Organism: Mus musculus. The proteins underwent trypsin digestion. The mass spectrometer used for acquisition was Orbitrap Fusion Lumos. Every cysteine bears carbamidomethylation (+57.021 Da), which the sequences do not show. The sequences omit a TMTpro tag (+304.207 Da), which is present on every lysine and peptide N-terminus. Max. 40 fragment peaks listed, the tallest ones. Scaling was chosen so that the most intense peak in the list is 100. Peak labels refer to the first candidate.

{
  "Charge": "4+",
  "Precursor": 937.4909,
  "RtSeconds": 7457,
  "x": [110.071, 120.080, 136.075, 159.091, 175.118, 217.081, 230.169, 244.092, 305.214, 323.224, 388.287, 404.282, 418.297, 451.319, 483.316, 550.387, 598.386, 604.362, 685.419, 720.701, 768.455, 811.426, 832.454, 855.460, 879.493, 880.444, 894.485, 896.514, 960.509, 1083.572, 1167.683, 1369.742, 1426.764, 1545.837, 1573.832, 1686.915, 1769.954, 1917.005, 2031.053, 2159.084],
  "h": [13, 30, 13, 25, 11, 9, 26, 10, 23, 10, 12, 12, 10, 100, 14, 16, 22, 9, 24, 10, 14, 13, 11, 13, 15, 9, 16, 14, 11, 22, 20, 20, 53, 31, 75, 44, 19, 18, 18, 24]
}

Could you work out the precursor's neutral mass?
With 1.00728 as the proton mass, (m/z − 1.00728) × 4 = 3745.934 Da.

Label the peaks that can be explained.
y1 +K at 451.319; y2 +F at 598.386; y3 +S at 685.419; y4 +M(+15.99) at 832.454; y5 +Q at 960.509; b3 2+ +KID at 483.316; b5 +SD at 1167.683; b7 +SD at 1369.742; b8 +G at 1426.764; b9 +F at 1573.832; b10 +L at 1686.915; b11 2+ +T at 894.485; b12 +E at 1917.005; b13 +N at 2031.053; y4-CH4SO at 768.455; y5-CH4SO at 896.514; b11-H2O at 1769.954; a9 at 1545.837; internal-EN at 244.092; immonium F at 120.080; immonium W at 159.091; cleaved tag at 305.214

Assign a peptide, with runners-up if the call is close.
KIDSDSDGFLTENELSQWIQM(+15.99)SFK
Assignment confidence: near certain, 99%

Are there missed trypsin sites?
The chain stayed uncut after K1, which makes 1.

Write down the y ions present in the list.
y1, y2, y3, y4 and y5.

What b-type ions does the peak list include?
b3, b5, b7, b8, b9, b10, b11, b12 and b13.

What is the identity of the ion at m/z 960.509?
The peak at m/z 960.509 comes from y5, that is, the last 5 residues (QMSFK), charge 1+.